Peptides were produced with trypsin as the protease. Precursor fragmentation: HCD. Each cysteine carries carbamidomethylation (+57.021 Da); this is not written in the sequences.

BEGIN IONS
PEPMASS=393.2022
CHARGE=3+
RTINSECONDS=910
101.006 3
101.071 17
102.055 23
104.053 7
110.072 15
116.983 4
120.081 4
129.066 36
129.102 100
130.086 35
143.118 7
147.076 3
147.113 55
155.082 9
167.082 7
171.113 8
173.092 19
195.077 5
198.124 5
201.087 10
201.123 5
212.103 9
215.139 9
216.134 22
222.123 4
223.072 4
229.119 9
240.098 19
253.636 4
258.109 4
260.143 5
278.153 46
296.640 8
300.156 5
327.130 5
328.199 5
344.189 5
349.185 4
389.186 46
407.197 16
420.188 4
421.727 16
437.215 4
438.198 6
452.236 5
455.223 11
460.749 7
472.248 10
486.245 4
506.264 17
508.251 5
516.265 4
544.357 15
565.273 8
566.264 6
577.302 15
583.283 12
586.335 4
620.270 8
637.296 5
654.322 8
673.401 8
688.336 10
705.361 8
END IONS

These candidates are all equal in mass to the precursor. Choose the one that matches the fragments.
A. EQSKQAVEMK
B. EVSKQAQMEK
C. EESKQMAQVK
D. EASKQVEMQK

A = EQSKQAVEMK. Matched b and y ions per candidate: 9 for A, 3 for B, 1 for C and 2 for D.

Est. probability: 99%
Peak annotations: 147.113: y1 | 278.153: y2 | 407.197: y3 | 506.264: y4 | 253.636: y4++ | 577.302: y5 | 705.361: y6 | 460.749: y8++ | 258.109: b2 | 129.102: y1-H2O | 130.086: y1-NH3 | 260.143: y2-H2O | 389.186: y3-H2O | 688.336: y6-NH3 | 452.236: y8-NH3++ | 516.265: y9-NH3++ | 240.098: b2-H2O | 327.130: b3-H2O | 455.223: b4-H2O | 583.283: b5-H2O | 654.322: b6-H2O | 102.055: a1 | 143.118: internal AV-CO | 171.113: internal AV | 198.124: internal SK-H2O | 201.123: internal VE-CO | 216.134: internal SK | 229.119: internal VE | 300.156: internal AVE | 328.199: internal KQA | 101.071: imm. Q | 104.053: imm. M